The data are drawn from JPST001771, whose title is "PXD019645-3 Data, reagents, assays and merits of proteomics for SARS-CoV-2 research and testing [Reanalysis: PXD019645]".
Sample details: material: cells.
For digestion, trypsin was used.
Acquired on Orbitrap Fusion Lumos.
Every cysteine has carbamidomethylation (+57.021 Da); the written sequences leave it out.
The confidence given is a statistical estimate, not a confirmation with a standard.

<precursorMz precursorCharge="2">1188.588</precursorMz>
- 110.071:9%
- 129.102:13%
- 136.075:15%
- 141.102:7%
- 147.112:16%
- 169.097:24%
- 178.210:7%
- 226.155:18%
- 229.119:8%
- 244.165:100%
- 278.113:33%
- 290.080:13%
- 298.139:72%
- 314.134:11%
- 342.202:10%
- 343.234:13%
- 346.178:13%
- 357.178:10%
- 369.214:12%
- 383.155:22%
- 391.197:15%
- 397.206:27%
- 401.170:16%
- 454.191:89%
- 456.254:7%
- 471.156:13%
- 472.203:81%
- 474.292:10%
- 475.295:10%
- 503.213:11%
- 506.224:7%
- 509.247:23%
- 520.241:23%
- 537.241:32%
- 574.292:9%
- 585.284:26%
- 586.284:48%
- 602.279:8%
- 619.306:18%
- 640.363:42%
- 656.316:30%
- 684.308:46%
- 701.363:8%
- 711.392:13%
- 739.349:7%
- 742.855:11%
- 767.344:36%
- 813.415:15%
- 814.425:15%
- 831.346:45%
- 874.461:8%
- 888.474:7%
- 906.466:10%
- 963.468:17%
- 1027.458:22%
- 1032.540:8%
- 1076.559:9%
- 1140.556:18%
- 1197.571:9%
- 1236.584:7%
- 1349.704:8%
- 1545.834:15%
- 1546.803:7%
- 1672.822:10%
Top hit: LNDGHFM(ox)PVLGFGTYAPAEVPK 0.98
Molecular formula: C110H162N26O31S
Calculated mass: 2375.1620 Da
Bonds covered: 13 of 21
Order not fixed by the main ion series: L1-H5, P8-V9, G13-T14, P17-E19
Peak annotations:
- 110.071:9% <immonium H>
- 129.102:13% <y_1-H2O>
- 136.075:15% <immonium Y>
- 141.102:7% <unassigned>
- 147.112:16% <y_1>
- 169.097:24% <unassigned>
- 178.210:7% <unassigned>
- 226.155:18% <y_2-H2O>
- 229.119:8% <unassigned>
- 244.165:100% <y_2>
- 278.113:33% <unassigned>
- 290.080:13% <unassigned>
- 298.139:72% <internal PAE>
- 314.134:11% <unassigned>
- 342.202:10% <unassigned>
- 343.234:13% <y_3>
- 346.178:13% <unassigned>
- 357.178:10% <unassigned>
- 369.214:12% <unassigned>
- 383.155:22% <b_4-NH3>
- 391.197:15% <unassigned>
- 397.206:27% <internal PAEV>
- 401.170:16% <unassigned>
- 454.191:89% <unassigned>
- 456.254:7% <unassigned>
- 471.156:13% <unassigned>
- 472.203:81% <unassigned>
- 474.292:10% <unassigned>
- 475.295:10% <unassigned>
- 503.213:11% <unassigned>
- 506.224:7% <unassigned>
- 509.247:23% <a_5>
- 520.241:23% <unassigned>
- 537.241:32% <b_5>
- 574.292:9% <unassigned>
- 585.284:26% <unassigned>
- 586.284:48% <unassigned>
- 602.279:8% <unassigned>
- 619.306:18% <unassigned>
- 640.363:42% <y_6>
- 656.316:30% <a_6>
- 684.308:46% <b_6>
- 701.363:8% <unassigned>
- 711.392:13% <y_7>
- 739.349:7% <unassigned>
- 742.855:11% <b_14-H2O^2>
- 767.344:36% <b_7-CH4SO>
- 813.415:15% <unassigned>
- 814.425:15% <unassigned>
- 831.346:45% <b_7>
- 874.461:8% <y_8>
- 888.474:7% <unassigned>
- 906.466:10% <unassigned>
- 963.468:17% <b_9-CH4SO>
- 1027.458:22% <b_9>
- 1032.540:8% <y_10>
- 1076.559:9% <unassigned>
- 1140.556:18% <b_10>
- 1197.571:9% <b_11>
- 1236.584:7% <unassigned>
- 1349.704:8% <y_13>
- 1545.834:15% <y_15>
- 1546.803:7% <unassigned>
- 1672.822:10% <unassigned>